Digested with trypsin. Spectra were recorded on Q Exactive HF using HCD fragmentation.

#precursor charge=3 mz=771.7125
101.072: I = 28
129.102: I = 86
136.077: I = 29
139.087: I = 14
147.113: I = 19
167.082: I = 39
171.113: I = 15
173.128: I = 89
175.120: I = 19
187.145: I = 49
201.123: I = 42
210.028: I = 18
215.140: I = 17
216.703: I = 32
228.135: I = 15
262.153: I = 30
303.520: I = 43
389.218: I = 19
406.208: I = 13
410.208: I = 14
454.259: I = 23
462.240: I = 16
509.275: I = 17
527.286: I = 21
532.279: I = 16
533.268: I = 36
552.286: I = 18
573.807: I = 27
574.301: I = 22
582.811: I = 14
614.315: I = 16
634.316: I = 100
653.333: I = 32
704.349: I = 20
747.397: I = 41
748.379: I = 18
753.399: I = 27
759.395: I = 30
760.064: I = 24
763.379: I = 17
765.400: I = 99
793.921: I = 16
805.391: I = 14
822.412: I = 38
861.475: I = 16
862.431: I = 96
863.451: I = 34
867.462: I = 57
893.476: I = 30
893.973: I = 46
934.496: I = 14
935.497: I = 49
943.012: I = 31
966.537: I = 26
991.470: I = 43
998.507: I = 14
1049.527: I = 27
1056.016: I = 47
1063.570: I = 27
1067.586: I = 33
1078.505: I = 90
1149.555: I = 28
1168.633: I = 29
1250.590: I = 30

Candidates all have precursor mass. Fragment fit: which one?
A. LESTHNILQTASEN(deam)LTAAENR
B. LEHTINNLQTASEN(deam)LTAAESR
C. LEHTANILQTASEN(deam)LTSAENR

Answer: B (LEHTINNLQTASEN(deam)LTAAESR).

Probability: 98%
Peak identities: y1 = 175.12, y2 = 262.15, y5 = 533.27, y6 = 634.32, y7 = 747.40, y8 = 862.43, y9 = 991.47, y10 = 1078.51, y11 = 1149.56, y12 = 1250.59, b7 = 822.41, b8 = 935.50, b9 = 1063.57, b9++ = 532.28, b10++ = 582.81, b7-NH3 = 805.39, b10-H2O++ = 573.81, b10-NH3++ = 574.30, b12-NH3++ = 653.33, a2 = 215.14, immonium Q = 101.07